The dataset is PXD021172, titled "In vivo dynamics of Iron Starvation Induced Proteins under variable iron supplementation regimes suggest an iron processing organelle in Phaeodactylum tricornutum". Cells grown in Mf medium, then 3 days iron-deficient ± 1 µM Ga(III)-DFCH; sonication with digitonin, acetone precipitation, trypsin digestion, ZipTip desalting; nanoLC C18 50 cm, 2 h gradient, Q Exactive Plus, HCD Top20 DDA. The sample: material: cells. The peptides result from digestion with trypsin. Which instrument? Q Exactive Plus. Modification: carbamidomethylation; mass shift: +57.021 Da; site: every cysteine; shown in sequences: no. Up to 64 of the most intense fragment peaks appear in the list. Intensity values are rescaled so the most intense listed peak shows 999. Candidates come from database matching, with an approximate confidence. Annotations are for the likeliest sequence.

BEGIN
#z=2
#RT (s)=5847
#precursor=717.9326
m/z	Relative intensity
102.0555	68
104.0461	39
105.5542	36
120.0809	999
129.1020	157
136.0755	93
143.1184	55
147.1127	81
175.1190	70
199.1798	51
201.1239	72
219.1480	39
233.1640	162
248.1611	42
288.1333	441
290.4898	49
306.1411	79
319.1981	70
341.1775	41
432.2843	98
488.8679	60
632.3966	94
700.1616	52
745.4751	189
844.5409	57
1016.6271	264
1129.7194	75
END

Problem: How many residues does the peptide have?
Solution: Residue count: 14.

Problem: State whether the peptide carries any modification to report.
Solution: None.

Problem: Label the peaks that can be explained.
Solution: 147.1127 -> y1 +K; 248.1611 -> y2 +T; 319.1981 -> y3 +A; 432.2843 -> y4 +L; 632.3966 -> y6 +SL; 745.4751 -> y7 +L; 844.5409 -> y8 +V; 1016.6271 -> y10 +TA; 1129.7194 -> y11 +I; 306.1411 -> b3 +GTF; 129.1020 -> y1-H2O; 288.1333 -> b3-H2O; 201.1239 -> int(LS); 120.0809 -> immonium F

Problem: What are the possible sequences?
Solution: GTFITAVLSLLATK
Assignment confidence: 99%

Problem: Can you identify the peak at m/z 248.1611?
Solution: The peak at m/z 248.1611 is the ion y2, which here means the last 2 residues (TK), charge 1+.